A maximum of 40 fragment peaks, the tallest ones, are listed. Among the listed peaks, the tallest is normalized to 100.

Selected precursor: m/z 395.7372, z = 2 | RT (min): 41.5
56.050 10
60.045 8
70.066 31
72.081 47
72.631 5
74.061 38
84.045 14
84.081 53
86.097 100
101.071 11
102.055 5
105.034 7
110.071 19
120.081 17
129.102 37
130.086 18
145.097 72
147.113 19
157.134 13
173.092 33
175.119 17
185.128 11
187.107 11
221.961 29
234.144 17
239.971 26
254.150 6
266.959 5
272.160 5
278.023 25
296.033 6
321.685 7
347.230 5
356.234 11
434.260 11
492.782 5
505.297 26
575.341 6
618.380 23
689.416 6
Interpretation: TAIASLSK (confidence 99%)
Formula: C34H63N9O12
Calculated monoisotopic mass: 789.4596 Da
Stretches of unproven order: none
Peak annotations:
86.097  Imm-L/I
145.097  a2+
84.081  Imm-K-NH3
74.061  a1+
129.102  y1-H2O+
173.092  b2+
505.297  y5+
618.380  y6+
147.113  y1+
130.086  y1-NH3+
234.144  y2+
157.134  int. AI-CO
434.260  y4+
185.128  int. AI
60.045  Imm-S
254.150  int. IAS-H2O
689.416  y7+
347.230  y3+
272.160  int. IAS

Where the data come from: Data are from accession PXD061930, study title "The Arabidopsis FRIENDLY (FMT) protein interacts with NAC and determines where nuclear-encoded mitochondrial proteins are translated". Organism: Arabidopsis thaliana. Recorded for this sample: material: seedlings; time: 8 days growth, 6 h biotin labelling; medium: liquid medium; extract: streptavidin-purified biotinylated proteins, on-bead trypsin digest. Cleaved with trypsin. These spectra were measured on Q Exactive Plus.